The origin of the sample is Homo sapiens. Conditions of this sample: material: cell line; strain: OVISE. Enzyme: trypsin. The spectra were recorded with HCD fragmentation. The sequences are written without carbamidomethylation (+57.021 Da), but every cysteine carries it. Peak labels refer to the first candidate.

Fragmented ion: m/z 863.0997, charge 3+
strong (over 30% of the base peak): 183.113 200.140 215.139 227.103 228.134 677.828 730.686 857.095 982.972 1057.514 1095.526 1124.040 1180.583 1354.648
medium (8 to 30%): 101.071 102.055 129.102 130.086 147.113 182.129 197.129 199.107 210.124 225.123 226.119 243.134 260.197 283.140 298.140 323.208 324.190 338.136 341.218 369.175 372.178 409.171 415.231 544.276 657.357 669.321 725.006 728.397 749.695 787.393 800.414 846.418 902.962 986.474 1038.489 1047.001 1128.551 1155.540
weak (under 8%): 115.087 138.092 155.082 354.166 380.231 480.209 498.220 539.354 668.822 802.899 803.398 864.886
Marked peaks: 147.113 y1 +K, 260.197 y2 +I, 800.414 y7, 802.899 y13(2+), 846.418 y14(2+) +S, 902.962 y15(2+) +L, 982.972 y16(2+) +C, 1047.001 y17(2+) +Q, 1095.526 y18(2+) +P, 1124.040 y19(2+) +G, 749.695 y19(3+), 1180.583 y20(2+) +L, 787.393 y20(3+), 228.134 b2 +QV, 341.218 b3 +L, 129.102 y1-18, 130.086 y1-17, 1038.489 y17-17(2+), 210.124 b2-18, 323.208 b3-18, 324.190 b3-17, 380.231 b4-18, 1128.551 b10-18, 1155.540 b20-18(2+), 101.071 a1, 200.140 a2, 857.095 p-18(3+), 155.082 internal-GP, 215.139 internal-EI-28, 225.123 internal-EI-18, 226.119 internal-PQ, 243.134 internal-EI, 283.140 internal-GPQ, 102.055 immonium E, 803.398 y13(2+) iso1
Likeliest peptide: QVLGPQCLSYEVERQPGEQEIK, high, 99%
Molecular formula: C111H179N31O38S
Bonds covered: 11 of 21
Source protein: Protein-arginine deiminase type-1 (PADI1, Q9ULC6)
Protein positions: 227-248
Organism: Homo sapiens
Observed mass: 2586.277 Da